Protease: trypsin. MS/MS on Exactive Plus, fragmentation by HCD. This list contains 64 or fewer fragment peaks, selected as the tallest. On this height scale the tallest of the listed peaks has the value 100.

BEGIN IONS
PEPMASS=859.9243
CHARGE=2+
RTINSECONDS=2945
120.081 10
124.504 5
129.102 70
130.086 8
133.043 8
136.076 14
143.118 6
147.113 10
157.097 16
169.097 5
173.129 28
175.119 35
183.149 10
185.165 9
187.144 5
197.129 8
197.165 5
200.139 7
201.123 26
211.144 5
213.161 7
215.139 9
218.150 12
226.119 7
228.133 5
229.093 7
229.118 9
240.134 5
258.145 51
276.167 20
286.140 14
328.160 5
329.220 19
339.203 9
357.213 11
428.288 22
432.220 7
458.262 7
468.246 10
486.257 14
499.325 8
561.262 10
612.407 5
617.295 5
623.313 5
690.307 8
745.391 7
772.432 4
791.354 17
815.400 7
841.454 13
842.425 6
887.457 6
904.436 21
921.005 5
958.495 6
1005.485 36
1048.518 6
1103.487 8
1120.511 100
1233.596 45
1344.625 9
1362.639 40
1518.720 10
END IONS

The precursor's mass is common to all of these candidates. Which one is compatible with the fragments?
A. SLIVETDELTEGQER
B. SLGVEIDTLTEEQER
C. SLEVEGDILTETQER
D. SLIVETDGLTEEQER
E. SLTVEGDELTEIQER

B

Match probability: 99%
Peak annotations: 1120.511 y9, 129.102 internal GV-CO, 258.145 b3, 1233.596 y10, 1362.639 y11, 1005.485 y8, 175.119 y1, 173.129 a2, 201.123 b2, 904.436 y7, 329.220 a4, 791.354 y6, 157.097 internal GV, 486.257 b5, 286.140 internal GVE, 357.213 b4, 468.246 b5-H2O, 561.262 y4, 1518.720 y13, 215.139 internal TL, 1344.625 y11-H2O, 229.118 internal VE, 339.203 b4-H2O, 197.129 internal TL-H2O, 690.307 y5, 1103.487 y9-NH3, 432.220 y3, 458.262 a5, 617.295 y10^2, 187.144 internal TL-CO, 240.134 b3-H2O